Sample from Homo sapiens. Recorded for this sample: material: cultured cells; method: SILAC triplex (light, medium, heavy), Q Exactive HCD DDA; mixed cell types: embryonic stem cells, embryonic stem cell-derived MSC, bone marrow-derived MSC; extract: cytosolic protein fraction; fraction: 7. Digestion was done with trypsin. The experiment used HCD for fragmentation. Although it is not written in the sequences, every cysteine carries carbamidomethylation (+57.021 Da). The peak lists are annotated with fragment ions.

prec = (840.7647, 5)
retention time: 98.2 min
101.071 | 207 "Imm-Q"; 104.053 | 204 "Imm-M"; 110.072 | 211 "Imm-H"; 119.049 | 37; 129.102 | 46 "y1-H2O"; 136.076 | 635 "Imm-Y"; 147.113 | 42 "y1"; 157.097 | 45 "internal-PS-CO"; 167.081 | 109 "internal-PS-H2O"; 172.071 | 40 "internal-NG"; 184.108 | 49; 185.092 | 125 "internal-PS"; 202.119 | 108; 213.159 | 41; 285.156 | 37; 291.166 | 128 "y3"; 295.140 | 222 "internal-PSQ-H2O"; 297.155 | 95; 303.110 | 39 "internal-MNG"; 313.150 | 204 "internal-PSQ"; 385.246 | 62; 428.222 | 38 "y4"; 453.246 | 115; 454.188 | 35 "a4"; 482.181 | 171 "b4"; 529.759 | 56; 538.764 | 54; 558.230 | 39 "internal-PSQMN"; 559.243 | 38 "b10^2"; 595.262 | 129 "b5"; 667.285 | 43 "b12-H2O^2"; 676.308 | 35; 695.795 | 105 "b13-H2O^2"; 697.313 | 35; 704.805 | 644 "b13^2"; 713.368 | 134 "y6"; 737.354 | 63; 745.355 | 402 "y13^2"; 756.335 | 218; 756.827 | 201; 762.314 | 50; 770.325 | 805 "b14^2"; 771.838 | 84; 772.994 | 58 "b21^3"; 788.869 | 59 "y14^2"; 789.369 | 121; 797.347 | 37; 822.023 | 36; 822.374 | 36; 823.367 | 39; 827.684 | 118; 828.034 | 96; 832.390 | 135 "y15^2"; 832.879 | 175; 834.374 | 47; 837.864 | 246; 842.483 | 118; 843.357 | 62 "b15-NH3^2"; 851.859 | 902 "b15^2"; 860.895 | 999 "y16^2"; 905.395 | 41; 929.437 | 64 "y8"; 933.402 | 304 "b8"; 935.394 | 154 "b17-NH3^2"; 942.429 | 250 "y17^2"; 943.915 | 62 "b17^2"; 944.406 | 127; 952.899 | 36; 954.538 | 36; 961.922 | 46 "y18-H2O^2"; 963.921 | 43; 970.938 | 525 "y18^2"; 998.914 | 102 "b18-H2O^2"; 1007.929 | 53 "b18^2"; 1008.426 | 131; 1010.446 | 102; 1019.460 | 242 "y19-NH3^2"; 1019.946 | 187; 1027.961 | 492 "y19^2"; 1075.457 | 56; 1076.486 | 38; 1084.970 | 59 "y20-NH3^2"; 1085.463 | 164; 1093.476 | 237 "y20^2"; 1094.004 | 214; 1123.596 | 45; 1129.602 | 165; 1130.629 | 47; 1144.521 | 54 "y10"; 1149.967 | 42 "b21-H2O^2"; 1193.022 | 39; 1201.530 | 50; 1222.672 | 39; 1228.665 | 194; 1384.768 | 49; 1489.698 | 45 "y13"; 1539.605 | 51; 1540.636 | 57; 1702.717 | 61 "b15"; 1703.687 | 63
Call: [Acetyl]-MNGHISNHPSSFGMYPSQMNGYGSSPTFSQTDREHGSK
How sure: 99%
Elemental formula: C177H259N53O61S3
Explained intensity: 69%
Bond coverage: 22 of 37
Source protein: Epidermal growth factor receptor kinase substrate 8 (EPS8, Q12929)
Position in protein: 1-38
Organism: Homo sapiens
Observed mass: 4198.787 Da
Order taken from the database: M1-H4, S6-H8, P9-S10, S11-G13, P16-S17, P26-F28, S29-Q30, T31-D32, R33-E34, G36-S37